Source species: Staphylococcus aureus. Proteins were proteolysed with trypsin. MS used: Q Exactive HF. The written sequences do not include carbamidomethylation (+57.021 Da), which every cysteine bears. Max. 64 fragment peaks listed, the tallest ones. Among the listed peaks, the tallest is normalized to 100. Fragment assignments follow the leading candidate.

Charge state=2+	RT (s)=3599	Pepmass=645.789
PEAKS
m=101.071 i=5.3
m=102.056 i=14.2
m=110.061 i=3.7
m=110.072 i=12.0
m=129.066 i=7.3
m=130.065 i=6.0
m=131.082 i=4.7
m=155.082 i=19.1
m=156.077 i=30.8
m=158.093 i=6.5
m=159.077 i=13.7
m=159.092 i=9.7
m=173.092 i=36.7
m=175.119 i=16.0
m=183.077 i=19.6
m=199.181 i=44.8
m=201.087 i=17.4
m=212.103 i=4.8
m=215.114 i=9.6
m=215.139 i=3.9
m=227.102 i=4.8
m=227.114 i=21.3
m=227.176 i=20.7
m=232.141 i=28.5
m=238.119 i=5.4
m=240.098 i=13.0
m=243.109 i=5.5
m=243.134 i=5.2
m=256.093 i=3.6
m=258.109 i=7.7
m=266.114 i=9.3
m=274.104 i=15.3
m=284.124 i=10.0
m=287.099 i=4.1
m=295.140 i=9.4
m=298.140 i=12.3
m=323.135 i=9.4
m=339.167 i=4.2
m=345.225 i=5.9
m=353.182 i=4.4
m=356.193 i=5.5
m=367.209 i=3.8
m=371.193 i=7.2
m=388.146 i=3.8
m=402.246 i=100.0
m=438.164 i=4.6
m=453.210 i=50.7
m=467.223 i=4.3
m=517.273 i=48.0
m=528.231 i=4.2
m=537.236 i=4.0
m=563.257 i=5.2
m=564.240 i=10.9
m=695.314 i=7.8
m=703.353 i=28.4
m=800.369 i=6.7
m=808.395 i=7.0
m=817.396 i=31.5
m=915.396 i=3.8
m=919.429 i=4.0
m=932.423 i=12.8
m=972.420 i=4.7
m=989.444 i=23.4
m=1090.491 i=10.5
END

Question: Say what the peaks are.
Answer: 175.119 [y1+], 232.141 [y2+], 345.225 [y3+], 402.246 [y4+], 517.273 [y5+], 703.353 [y6+], 817.396 [y7+], 932.423 [y8+], 989.444 [y9+], 1090.491 [y10+], 201.087 [b2+], 158.093 [y1-NH3+], 215.114 [y2-NH3+], 800.369 [y7-NH3+], 915.396 [y8-NH3+], 972.420 [y9-NH3+], 537.236 [y10-NH3++], 183.077 [b2-H2O+], 284.124 [b3-H2O+], 102.056 [a1+], 173.092 [a2+], 131.082 [int(TG-CO)], 159.077 [int(TG)], 256.093 [int(TGD-H2O)], 274.104 [int(TGD)], 287.099 [int(GDN)], 388.146 [int(TGDN)], 159.092 [Imm-W]

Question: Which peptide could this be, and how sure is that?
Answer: {"EATGDNWDGLGR": "very strong, 99%"}